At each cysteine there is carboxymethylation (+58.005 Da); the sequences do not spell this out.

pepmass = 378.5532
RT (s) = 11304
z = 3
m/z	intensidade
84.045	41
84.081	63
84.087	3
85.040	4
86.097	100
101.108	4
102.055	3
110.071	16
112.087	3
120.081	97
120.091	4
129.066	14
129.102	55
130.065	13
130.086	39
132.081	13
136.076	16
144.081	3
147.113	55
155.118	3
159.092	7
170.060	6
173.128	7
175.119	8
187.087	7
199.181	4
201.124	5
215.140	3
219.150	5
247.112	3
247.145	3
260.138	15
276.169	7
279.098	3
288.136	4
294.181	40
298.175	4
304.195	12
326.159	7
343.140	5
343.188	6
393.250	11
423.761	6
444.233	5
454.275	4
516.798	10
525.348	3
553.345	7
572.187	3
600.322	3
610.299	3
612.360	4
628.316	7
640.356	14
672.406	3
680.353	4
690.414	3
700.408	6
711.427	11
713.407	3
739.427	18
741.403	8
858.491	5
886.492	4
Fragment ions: [(147.113, "y1 +K"), (294.181, "y2 +F"), (393.250, "y3 +V"), (690.414, "y6 +PSI"), (423.761, "y7++ +R"), (516.798, "y8++ +W"), (288.136, "b2 +TW"), (444.233, "b3 +R"), (628.316, "b5 +PS"), (741.403, "b6 +I"), (129.102, "y1-H2O"), (130.086, "y1-NH3"), (276.169, "y2-H2O"), (672.406, "y6-H2O"), (610.299, "b5-H2O"), (260.138, "a2"), (600.322, "a5"), (713.407, "a6"), (173.128, "internal SI-CO"), (201.124, "internal SI"), (219.150, "internal VF-CO"), (247.145, "internal VF"), (298.175, "internal PSI"), (343.188, "internal WR"), (454.275, "internal RPSI"), (84.081, "imm. K-NH3"), (86.097, "imm. L/I"), (101.108, "imm. K"), (112.087, "imm. R-NH3"), (120.081, "imm. F"), (159.092, "imm. W")]
Assignment: TWRPSIVFK
Probability correct: 99%
PTMs: none | Elemental formula: C55H84N14O12 | Taxon: Callithrix jacchus | Measured neutral mass: 1132.638 Da | Residues whose order the peaks leave open: P4-S5

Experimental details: Species in the dataset: Callithrix jacchus and Mus musculus. Sample details: health: normal; time: adult; extract: postsynaptic density fraction. Protease for the digest: trypsin. How were the spectra acquired? On Q Exactive HF-X, using HCD.